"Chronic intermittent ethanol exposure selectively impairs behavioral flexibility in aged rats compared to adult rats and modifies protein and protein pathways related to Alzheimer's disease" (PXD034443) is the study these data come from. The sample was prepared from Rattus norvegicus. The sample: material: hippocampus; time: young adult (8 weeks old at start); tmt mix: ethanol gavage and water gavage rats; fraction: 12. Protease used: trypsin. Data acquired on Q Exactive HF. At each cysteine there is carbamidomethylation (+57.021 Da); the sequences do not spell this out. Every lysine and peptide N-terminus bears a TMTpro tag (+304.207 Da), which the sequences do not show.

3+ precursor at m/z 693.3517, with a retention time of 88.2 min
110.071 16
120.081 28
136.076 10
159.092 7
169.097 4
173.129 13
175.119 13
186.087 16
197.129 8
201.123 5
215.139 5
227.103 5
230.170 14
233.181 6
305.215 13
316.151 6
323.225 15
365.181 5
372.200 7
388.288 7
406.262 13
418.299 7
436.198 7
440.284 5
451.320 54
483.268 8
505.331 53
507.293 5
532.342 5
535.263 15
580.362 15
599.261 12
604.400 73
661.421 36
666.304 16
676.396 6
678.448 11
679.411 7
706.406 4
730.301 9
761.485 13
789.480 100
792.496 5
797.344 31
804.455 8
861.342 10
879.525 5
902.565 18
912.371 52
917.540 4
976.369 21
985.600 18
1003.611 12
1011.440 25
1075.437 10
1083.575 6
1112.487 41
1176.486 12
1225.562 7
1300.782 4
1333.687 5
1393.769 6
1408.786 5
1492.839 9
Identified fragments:
mz,ion
175.119,y1 +R
436.198,y4 +GGM[Oxidation]
599.261,y5 +Y
730.301,y6 +M
861.342,y7 +M
976.369,y8 +D
1075.437,y9 +V
1176.486,y10 +T
406.262,b1 +T
505.331,b2 +V
604.400,b3 +V
661.421,b4 +G
789.480,b5 +Q
902.565,b6 +I
1003.611,b7 +T
372.200,y4-CH4SO
535.263,y5-CH4SO
666.304,y6-CH4SO
797.344,y7-CH4SO
912.371,y8-CH4SO
1011.440,y9-CH4SO
1112.487,y10-CH4SO
985.600,b7-H2O
761.485,a5
173.129,TV-CO internal
186.087,GQ internal
197.129,IT-H2O internal
201.123,TV internal
215.139,IT internal
316.151,TVD internal
136.076,immonium Y
305.215,intact tag
Peptide candidates:
1) TVVGQITVDMMYGGM[Oxidation]R, confident, 99%
Formula: C82[13C]7H149N21[15N]2O27S3 | Theoretical neutral mass: 2077.0331 Da | Explained intensity: 70% | Bond coverage: 13 of 15 | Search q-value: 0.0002 | Precursor neutral mass: 2077.033 Da